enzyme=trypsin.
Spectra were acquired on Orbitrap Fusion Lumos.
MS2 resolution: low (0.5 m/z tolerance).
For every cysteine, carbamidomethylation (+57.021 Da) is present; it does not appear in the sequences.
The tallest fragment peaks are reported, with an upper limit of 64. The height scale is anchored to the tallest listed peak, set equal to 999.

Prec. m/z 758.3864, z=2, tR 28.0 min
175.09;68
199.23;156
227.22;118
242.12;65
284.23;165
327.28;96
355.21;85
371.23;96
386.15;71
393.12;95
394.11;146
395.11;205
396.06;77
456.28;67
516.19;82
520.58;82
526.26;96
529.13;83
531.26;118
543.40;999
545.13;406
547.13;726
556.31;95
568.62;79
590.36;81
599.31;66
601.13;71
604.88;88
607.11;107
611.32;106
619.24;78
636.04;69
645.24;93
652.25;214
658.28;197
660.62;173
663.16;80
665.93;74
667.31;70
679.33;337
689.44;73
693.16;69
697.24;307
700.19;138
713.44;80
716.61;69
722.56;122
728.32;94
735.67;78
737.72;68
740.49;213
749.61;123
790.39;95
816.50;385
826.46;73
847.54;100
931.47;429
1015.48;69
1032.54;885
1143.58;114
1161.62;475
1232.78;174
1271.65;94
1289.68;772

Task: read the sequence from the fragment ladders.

The precursor, m/z 758.3864 with charge state 2+, has neutral mass 1514.758 Da.

The y series goes from the C-terminus, and its starting value is water plus a proton (19.018):
y1 175.09: +156.07 = R
y? 543.40: +368.31 = residues left unassigned
y? 658.28: +114.88 = D
y? 816.50: +158.22 = a gap that fits A + S, or G + T (order open)
y? 931.47: +114.97 = D
y? 1032.54: +101.07 = T
y? 1161.62: +129.08 = E
y? 1289.68: +128.06 = a gap that fits K/Q, or A + G (order open)
Gap between the last y ion and the whole peptide (MH+): 226.09 = a gap that fits E + P, or L/I + L/I (order open)

b-ion ladder, read starting at the N-terminus, from a single proton (1.007):
b2 227.22: +226.21 = a gap that fits E + P, or L/I + L/I (order open)
b3 284.23: +57.01 = G
b4 355.21: +70.98 = A

These steps get as far as (226.21 Da)GAETD(158.22 Da)D(368.31 Da)R, leaving the gaps open.

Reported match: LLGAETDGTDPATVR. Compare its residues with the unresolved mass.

- LL: calculated 226.168, observed 226.21
- GT: calculated 158.069, observed 158.22
- PATV: calculated 368.206, observed 368.31
Calculated mass 1514.758 Da; observed 1514.758 Da.

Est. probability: 99%
Matched peaks:
175.09: y1+
199.23: a2+
227.22: b2+
284.23: b3+
327.28: a4+
355.21: b4+
371.23: y7-H2O++
456.28: a5+
526.26: y5-NH3+
543.40: y5+
658.28: y6+
749.61: prec-H2O++
816.50: y8+
931.47: y9+
1015.48: y10-NH3+
1032.54: y10+
1143.58: y11-H2O+
1161.62: y11+
1271.65: y13-H2O+
1289.68: y13+